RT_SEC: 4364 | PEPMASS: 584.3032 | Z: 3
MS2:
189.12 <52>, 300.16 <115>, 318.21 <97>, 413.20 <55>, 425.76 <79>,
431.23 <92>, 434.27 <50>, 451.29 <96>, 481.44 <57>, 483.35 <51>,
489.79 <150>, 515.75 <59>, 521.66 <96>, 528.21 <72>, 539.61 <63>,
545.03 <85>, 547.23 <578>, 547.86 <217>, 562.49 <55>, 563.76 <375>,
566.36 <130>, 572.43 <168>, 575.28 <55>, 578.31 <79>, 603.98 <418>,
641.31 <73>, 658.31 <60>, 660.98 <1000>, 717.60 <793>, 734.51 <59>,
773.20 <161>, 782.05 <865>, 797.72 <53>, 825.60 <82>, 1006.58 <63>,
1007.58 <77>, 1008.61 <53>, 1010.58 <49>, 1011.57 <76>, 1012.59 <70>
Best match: TSELNLDQFHDK(+304.21)
Estimated confidence: 0.99
PTMs: a TMTpro tag on K12; Monoisotopic mass: 1749.8858 Da; Mass error: +1.1 ppm; Intensity explained: 74%; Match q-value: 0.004; Neutral mass: 1749.888 Da
Peaks accounted for: 189.12 is b(2), 300.16 is b(3)-H2O, 318.21 is b(3), 413.20 is b(4)-H2O, 425.76 is y(4)(2+), 431.23 is b(4), 434.27 is y(1)-NH3, 451.29 is y(1), 489.79 is y(5)(2+), 521.66 is y(10)(3+), 528.21 is b(5)-NH3, 547.23 is y(6)(2+), 566.36 is y(2), 603.98 is y(7)(2+), 641.31 is b(6)-NH3, 658.31 is b(6), 660.98 is y(8)(2+), 717.60 is y(9)(2+), 773.20 is b(7) or y(10)-H2O(2+), 782.05 is y(10)(2+), 825.60 is y(11)(2+)

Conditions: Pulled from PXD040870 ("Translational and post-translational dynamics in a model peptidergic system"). The sample analysed here came from Rattus norvegicus. Experimental condition: strain: Sprague Dawley; material: supraoptic nucleus (neuronal cell bodies); group: treatments mixed within TMT plex: control and 48 h water deprivation; fraction: 13. Protease for the digest: trypsin. Mass spectrometer Orbitrap Fusion Lumos, fragmentation CID. MS2 resolution: low (0.5 m/z tolerance).